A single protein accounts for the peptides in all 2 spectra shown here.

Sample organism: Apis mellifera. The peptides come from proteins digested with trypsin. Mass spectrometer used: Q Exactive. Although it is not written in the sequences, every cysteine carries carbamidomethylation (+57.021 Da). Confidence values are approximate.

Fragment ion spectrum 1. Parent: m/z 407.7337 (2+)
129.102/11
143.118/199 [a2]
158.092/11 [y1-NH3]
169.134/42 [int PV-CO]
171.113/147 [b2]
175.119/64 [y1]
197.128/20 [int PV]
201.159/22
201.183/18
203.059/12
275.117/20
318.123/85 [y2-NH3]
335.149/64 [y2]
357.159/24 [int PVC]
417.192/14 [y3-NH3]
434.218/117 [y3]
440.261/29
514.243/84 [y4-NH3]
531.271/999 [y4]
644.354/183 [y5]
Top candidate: AVIPVCR
Certainty: near certain

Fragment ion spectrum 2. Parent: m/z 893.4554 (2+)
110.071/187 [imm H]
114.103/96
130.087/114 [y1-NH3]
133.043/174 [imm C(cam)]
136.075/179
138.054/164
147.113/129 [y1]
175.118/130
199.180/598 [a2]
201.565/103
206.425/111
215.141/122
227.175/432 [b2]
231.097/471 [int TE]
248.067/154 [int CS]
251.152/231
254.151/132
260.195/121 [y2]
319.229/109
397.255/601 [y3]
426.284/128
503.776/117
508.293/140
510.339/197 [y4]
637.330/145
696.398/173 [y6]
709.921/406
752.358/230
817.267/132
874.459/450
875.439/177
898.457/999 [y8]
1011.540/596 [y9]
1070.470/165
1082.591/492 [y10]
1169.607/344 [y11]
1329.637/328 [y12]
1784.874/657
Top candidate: LITECSAISDADIHLK
Certainty: near certain

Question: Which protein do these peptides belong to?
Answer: OBP21 (551935, A0A8U0WQH9).

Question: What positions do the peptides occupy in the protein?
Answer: AVIPVCR (28-34), LITECSAISDADIHLK (100-115).

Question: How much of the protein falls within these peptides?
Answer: 23 out of 135 residues (17%).